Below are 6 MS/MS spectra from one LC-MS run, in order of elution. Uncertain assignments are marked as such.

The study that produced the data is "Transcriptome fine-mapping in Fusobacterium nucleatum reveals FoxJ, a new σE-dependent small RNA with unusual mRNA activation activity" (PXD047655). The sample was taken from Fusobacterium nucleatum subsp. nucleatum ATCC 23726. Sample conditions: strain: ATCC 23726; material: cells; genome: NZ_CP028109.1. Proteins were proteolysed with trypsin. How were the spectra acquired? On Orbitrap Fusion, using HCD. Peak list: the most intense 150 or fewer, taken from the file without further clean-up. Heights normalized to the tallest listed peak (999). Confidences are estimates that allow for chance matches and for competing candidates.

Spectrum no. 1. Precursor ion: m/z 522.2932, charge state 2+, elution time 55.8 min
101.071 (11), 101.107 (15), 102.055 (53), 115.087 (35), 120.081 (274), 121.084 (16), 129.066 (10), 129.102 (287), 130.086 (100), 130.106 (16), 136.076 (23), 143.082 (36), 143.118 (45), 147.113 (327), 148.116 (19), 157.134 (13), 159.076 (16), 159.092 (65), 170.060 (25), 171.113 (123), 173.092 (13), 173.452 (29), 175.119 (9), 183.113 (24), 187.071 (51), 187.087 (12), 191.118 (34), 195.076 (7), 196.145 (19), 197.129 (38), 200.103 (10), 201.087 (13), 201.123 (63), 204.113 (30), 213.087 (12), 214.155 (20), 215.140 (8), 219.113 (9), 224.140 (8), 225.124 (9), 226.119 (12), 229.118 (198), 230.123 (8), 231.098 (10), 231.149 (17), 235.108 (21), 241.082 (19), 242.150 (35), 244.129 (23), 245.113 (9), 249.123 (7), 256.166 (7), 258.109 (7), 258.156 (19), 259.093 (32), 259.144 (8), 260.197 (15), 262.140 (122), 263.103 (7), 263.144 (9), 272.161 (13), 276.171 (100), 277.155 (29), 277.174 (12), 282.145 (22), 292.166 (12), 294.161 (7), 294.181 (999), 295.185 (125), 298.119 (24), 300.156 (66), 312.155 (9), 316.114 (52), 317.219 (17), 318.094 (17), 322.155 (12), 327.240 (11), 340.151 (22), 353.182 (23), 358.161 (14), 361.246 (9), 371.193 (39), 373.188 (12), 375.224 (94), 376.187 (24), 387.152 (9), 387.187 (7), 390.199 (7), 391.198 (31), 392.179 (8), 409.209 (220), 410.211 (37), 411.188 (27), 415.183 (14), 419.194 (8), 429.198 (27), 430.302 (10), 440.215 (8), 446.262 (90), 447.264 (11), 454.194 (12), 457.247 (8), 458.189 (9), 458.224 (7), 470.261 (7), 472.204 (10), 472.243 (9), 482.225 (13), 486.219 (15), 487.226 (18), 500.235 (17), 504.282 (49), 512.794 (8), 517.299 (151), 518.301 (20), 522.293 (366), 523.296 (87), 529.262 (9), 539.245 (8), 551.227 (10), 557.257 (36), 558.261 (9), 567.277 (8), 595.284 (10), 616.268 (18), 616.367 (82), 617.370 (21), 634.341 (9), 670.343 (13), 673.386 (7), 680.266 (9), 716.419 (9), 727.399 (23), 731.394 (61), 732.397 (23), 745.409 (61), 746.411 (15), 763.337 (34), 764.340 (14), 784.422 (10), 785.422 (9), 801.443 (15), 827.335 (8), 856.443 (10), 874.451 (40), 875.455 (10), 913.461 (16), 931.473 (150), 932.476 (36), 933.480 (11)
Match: Q[Deamidated]IQENIGLK (45%); QIQENIGLK isolated at M+1 (20%); QIQ[Deamidated]ENIGLK (15%); something else (20%)
Fragment annotation under the best match:
y1: 147.113
y2: 260.197
y3: 317.219
y4: 430.302
y6: 673.386
y7: 801.443
b3: 371.193
b4: 500.235
y1-18: 129.102
y1-17: 130.086
y7-17: 784.422
b2-18: 225.124
b3-18: 353.182
b4-18: 482.225
a1: 102.055
a2: 215.140
a4: 472.243
precursor(2+): 522.293
Imm-Q: 101.071
Imm-K: 101.107
y1-18 isotope: 130.106
y1 isotope: 148.116
y7-17 isotope: 785.422
Probably mixed in: DIAQELLNK/2 at m/z 522.29, with b2 229.118, b3 300.156, b5 557.257, y5 616.367, b6 670.343

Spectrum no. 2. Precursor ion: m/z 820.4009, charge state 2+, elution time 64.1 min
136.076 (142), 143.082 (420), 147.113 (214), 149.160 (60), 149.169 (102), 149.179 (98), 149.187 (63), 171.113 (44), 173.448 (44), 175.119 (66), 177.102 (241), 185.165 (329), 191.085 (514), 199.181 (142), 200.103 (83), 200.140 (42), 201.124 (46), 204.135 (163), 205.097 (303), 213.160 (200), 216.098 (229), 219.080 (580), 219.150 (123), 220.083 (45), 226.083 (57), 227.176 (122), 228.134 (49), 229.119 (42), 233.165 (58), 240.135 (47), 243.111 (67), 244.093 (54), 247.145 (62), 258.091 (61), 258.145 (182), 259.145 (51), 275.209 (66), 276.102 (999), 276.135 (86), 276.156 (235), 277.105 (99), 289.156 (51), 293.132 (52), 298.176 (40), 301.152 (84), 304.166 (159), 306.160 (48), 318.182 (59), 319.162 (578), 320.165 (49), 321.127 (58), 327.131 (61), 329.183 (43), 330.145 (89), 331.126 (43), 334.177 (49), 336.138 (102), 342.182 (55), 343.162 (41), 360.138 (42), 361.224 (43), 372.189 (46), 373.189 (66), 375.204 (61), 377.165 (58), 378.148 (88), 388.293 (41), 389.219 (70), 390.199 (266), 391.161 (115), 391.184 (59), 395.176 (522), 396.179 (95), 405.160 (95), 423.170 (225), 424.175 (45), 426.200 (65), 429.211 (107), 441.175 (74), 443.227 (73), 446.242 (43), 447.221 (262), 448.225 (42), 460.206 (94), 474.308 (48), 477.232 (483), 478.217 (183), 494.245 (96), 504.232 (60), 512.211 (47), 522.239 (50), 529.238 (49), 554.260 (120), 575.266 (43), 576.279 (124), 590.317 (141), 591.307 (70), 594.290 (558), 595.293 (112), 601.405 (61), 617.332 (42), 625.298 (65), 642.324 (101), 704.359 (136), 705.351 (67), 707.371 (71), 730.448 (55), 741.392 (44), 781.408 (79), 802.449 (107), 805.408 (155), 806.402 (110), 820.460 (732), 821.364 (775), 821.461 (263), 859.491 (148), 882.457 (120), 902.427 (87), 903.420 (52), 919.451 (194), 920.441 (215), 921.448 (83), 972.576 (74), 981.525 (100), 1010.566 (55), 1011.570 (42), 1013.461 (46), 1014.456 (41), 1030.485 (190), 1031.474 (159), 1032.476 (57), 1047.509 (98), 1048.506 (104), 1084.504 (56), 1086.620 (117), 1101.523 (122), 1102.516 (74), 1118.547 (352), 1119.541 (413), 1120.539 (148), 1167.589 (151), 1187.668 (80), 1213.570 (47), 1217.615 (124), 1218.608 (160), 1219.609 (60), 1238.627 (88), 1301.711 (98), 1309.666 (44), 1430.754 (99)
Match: SMGFVAQNTNISNEK (90%)
Calculated monoisotopic mass: 1638.7672 Da
Precursor error: +12.2 ppm
Residues the ladder does not order: S1-M2
Fragment annotation:
y1: 147.113
y2: 276.156
y3: 390.199
y4: 477.232
y5: 590.317
y6: 704.359
y7: 805.408
y8: 919.451
y9: 1047.509
y10: 1118.547
y11: 1217.615
b2: 219.080
b3: 276.102
b4: 423.170
b5: 522.239
y2-18: 258.145
y3-18: 372.189
y4-17: 460.206
y8-17: 902.427
y9-17: 1030.485
y10-17: 1101.523
b3-18: 258.091
b4-18: 405.160
b5-18: 504.232
b6-18: 575.266
a2: 191.085
a4: 395.176
a5: 494.245
internal-GFV: 304.166
internal-FVA: 318.182
internal-TNI: 329.183
internal-SNE: 331.126
internal-MGF: 336.138
internal-GFVA: 375.204
internal-NISN: 429.211
internal-NTNI: 443.227
internal-FVAQ: 446.242
b2 isotope: 220.083
b3 isotope: 277.105
a4 isotope: 396.179
b4 isotope: 424.175
y9 isotope: 1048.506
y10 isotope: 1119.541
y10 2nd isotope: 1120.539
y11 isotope: 1218.608
y11 2nd isotope: 1219.609

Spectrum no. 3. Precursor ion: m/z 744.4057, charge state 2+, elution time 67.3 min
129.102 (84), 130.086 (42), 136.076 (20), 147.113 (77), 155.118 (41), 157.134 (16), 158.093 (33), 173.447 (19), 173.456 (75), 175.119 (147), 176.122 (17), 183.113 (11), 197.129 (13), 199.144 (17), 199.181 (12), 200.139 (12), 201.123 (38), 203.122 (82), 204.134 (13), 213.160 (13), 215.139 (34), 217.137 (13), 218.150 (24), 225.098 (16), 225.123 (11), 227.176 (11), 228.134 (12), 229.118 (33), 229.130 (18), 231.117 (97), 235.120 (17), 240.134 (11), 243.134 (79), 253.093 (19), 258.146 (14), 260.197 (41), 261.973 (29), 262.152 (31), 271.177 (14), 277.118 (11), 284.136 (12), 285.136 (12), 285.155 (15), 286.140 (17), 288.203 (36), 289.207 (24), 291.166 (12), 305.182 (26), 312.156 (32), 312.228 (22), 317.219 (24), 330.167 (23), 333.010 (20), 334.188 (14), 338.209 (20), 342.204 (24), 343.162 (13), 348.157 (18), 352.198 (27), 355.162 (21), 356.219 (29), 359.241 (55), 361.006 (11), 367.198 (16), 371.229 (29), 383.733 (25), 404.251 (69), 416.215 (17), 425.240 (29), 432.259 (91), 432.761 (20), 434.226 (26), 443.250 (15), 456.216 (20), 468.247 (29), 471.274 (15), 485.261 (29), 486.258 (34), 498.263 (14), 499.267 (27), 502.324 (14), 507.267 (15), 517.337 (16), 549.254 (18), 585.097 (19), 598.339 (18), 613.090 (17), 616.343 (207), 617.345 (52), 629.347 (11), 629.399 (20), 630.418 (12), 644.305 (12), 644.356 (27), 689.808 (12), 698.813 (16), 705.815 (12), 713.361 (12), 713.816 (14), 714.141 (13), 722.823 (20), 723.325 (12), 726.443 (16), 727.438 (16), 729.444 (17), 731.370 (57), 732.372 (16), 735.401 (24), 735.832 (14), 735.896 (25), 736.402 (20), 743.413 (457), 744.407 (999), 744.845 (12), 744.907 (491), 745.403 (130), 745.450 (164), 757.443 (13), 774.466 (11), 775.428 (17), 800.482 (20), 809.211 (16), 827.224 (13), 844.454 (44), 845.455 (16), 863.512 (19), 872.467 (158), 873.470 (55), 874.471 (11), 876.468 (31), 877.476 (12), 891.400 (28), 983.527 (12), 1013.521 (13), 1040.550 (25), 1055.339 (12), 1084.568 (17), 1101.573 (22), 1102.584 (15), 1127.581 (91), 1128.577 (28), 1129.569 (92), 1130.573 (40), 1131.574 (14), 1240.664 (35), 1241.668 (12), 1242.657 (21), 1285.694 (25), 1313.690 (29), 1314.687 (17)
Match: VMISGRLN[Deamidated]GAEIAR (99%)
Calculated monoisotopic mass: 1486.7926 Da
Precursor error: +2.9 ppm
Residues the ladder does not order: V1-M2, I3-R6, G9-E11
Fragment annotation:
y1: 175.119
y3: 359.241
y6: 616.343
y7: 731.370
y8: 844.454
y12(2+): 629.347
b2: 231.117
b6: 644.356
b7: 757.443
b8: 872.467
b11: 1129.569
b12: 1242.657
b13: 1313.690
y1-17: 158.093
y2-17: 229.130
y7-18: 713.361
y9-17: 983.527
y10-17: 1040.550
y11-17: 1127.581
y12-17: 1240.664
a2: 203.122
a7: 729.444
a11: 1101.573
a13: 1285.694
precursor-18(2+): 735.401
precursor-17(2+): 735.896
precursor(2+): 744.407
internal-ISG-18: 240.134
internal-ISG: 258.146
internal-LN[Deamidated]G: 286.140
y1 isotope: 176.122
y6 isotope: 617.345
y7 isotope: 732.372
precursor-17(2+) isotope: 736.402
precursor(2+) isotope: 744.907
precursor(2+) 2nd isotope: 745.403
y8 isotope: 845.455
b8 isotope: 873.470
b8 2nd isotope: 874.471
a11 isotope: 1102.584
y11-17 isotope: 1128.577
b11 isotope: 1130.573
b11 2nd isotope: 1131.574
y12-17 isotope: 1241.668
b13 isotope: 1314.687

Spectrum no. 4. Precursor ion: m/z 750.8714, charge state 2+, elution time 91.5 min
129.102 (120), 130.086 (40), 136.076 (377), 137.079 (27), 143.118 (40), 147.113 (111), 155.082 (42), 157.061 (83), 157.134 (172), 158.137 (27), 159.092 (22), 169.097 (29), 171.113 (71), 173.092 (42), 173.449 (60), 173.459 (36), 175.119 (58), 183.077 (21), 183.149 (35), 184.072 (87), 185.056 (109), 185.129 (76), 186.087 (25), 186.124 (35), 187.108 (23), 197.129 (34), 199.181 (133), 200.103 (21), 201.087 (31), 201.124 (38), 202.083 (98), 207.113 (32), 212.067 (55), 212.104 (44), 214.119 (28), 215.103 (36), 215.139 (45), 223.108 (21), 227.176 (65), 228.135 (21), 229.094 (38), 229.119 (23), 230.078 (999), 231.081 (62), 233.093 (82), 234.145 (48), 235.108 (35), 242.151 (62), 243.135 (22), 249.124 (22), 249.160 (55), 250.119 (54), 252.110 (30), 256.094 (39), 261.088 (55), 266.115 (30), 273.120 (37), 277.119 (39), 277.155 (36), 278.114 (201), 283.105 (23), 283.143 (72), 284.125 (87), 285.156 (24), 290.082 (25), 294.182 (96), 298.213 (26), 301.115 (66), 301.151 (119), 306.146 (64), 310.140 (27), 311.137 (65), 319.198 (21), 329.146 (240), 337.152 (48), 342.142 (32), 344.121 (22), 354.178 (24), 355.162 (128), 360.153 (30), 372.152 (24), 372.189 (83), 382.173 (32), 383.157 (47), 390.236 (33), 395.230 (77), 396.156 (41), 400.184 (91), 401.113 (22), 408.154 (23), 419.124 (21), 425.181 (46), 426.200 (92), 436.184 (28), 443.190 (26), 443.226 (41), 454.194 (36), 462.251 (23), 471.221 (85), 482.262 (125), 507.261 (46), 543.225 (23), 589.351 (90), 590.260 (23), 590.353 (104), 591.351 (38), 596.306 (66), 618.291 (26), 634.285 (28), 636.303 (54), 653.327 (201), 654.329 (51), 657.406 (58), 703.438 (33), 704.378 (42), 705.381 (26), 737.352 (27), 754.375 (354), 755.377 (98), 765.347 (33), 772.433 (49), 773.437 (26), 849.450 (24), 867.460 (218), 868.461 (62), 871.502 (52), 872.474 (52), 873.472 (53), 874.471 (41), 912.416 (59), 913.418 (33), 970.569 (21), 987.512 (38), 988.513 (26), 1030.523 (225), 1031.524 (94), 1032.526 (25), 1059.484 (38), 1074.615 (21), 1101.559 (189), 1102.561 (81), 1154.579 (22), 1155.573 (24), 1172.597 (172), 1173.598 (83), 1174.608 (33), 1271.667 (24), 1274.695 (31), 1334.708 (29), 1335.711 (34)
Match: NN[Deamidated]VAAYITGNSTFK (80%); N[Deamidated]NVAAYITGNSTFK (20%)
Fragment annotation under the best match:
y1: 147.113
y2: 294.182
y3: 395.230
y4: 482.262
y5: 596.306
y6: 653.327
y7: 754.375
y8: 867.460
y9: 1030.523
y10: 1101.559
y11: 1172.597
y12: 1271.667
b2: 230.078
b3: 329.146
b4: 400.184
b5: 471.221
b6: 634.285
y1-18: 129.102
y1-17: 130.086
y2-17: 277.155
y6-17: 636.303
y7-17: 737.352
y8-18: 849.450
y11-18: 1154.579
y11-17: 1155.573
b2-18: 212.067
b3-18: 311.137
b4-18: 382.173
b4-17: 383.157
b5-17: 454.194
a2: 202.083
a3: 301.151
a4: 372.189
a5: 443.226
internal-VA-28: 143.118
internal-VA: 171.113
internal-N[Deamidated]V-28: 187.108
internal-IT-18: 197.129
internal-AY-28: 207.113
internal-N[Deamidated]V: 215.103
internal-IT: 215.139
internal-AY: 235.108
internal-VAA: 242.151
internal-TF: 249.124
internal-TGN: 273.120
internal-AAY: 306.146
internal-TGNS: 360.153
Imm-Y: 136.076
Imm-Y isotope: 137.079
b2 isotope: 231.081
y6 isotope: 654.329
y7 isotope: 755.377
y8 isotope: 868.461
y9 isotope: 1031.524
y9 2nd isotope: 1032.526
y10 isotope: 1102.561
y11 isotope: 1173.598
y11 2nd isotope: 1174.608

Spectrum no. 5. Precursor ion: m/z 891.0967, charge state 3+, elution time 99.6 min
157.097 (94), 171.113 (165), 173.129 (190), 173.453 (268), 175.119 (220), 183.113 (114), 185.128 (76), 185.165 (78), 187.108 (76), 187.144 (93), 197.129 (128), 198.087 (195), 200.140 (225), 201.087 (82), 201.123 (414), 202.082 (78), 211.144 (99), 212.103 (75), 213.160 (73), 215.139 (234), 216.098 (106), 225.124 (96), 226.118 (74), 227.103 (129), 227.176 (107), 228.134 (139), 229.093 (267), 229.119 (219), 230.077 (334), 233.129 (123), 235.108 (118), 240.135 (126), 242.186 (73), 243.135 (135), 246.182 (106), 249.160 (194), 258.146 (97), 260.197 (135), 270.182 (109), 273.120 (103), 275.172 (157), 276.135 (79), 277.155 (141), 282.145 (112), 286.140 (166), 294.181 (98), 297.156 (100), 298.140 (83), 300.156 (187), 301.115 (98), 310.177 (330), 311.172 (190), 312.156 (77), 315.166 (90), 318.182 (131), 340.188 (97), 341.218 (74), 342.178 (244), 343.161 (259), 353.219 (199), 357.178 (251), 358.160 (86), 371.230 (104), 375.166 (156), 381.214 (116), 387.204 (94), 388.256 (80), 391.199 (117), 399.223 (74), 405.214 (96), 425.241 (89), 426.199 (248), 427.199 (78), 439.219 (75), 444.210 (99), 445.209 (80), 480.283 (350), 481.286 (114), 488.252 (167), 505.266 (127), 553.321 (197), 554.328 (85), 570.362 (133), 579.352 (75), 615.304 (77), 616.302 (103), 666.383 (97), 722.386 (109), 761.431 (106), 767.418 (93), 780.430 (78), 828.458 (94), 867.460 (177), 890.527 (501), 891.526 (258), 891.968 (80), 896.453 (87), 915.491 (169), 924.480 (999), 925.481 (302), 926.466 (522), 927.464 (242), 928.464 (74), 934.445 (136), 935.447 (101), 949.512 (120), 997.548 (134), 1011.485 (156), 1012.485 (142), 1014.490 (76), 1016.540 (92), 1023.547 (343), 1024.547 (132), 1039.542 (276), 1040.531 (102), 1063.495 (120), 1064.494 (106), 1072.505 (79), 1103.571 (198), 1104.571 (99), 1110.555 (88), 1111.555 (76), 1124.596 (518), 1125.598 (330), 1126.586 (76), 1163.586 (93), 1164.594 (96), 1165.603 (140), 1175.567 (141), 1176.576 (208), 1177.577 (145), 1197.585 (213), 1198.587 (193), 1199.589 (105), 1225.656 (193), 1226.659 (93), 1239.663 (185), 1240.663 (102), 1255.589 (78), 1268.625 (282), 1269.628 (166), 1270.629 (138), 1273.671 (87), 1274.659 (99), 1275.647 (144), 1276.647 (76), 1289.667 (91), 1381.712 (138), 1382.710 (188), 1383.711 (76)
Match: GVEAYGQEGDMFIGISTSGNSPNVIK isolated at M+1 (90%)
Calculated monoisotopic mass: 2669.2643 Da
Residues the ladder does not order: G1-V2, Y5-M11, F12-I13, G14-I15, G19-S21, P22-V24, I25-K26
Fragment annotation:
y2: 260.197
y5: 570.362
y8: 828.458
y9: 915.491
y10: 1016.540
y11: 1103.571
y13: 1273.671
y15(2+): 767.418
b2: 157.097
b3: 286.140
b4: 357.178
y2-18: 242.186
a3: 258.146
y11 isotope: 1104.571

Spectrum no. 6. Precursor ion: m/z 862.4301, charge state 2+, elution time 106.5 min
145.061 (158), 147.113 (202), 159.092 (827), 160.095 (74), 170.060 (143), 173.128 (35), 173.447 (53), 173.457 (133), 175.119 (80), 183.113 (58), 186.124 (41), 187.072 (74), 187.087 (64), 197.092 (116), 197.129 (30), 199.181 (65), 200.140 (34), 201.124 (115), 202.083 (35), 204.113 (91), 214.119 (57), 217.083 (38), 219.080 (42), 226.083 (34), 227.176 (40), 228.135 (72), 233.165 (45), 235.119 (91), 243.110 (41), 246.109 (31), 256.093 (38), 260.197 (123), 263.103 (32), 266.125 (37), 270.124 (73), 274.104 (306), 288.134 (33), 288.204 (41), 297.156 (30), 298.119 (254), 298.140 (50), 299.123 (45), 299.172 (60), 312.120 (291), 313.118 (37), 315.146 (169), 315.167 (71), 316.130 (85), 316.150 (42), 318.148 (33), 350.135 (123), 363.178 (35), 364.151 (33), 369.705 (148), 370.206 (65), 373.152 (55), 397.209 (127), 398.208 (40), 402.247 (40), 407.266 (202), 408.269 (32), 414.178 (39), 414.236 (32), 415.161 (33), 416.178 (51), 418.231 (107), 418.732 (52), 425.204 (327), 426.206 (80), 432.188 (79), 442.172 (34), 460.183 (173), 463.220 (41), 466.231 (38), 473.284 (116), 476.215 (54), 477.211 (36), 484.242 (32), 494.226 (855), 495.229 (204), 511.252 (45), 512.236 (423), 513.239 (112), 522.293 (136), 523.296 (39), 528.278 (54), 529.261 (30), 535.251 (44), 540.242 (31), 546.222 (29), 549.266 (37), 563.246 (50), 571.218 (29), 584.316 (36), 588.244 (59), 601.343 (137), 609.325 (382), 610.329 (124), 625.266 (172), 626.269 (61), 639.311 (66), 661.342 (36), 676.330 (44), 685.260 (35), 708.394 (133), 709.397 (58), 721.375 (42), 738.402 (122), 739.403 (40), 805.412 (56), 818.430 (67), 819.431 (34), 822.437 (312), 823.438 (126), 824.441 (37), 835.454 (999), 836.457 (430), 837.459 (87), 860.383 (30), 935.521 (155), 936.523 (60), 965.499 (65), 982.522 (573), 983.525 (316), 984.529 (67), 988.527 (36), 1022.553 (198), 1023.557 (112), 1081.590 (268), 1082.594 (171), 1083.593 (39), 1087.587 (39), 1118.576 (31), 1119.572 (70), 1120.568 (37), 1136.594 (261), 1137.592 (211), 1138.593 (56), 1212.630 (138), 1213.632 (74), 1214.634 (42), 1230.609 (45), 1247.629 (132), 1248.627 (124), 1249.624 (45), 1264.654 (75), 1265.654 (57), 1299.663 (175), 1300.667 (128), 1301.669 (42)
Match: VN[Ammonia-loss]DLSMVFPHQANLR (65%); something else (35%)
Fragment annotation:
y1: 175.119
y2: 288.204
y3: 402.247
y4: 473.284
y5: 601.343
y6: 738.402
y7: 835.454
y7(2+): 418.231
y8: 982.522
y9: 1081.590
y10: 1212.630
y11: 1299.663
b2: 197.092
b3: 312.120
b4: 425.204
b5: 512.236
y5-17: 584.316
y6-17: 721.375
y7-17: 818.430
y8-17: 965.499
b5-18: 494.226
b6-18: 625.266
a4: 397.209
a5: 484.242
internal-LS-28: 173.128
internal-LS-18: 183.113
internal-NL-28: 200.140
internal-LS: 201.124
internal-SM: 219.080
internal-NL: 228.135
internal-PH: 235.119
internal-HQ: 266.125
internal-DLS-18: 298.140
internal-ANL: 299.172
internal-DLS: 316.150
internal-SMV: 318.148
internal-PHQ: 363.178
internal-PHQANL: 661.342
y7(2+) isotope: 418.732
b4 isotope: 426.206
b5-18 isotope: 495.229
b5 isotope: 513.239
b6-18 isotope: 626.269
y6 isotope: 739.403
y7-17 isotope: 819.431
y7 isotope: 836.457
y7 2nd isotope: 837.459
y8 isotope: 983.525
y8 2nd isotope: 984.529
y9 isotope: 1082.594
y9 2nd isotope: 1083.593
y10 isotope: 1213.632
y10 2nd isotope: 1214.634
y11 isotope: 1300.667
y11 2nd isotope: 1301.669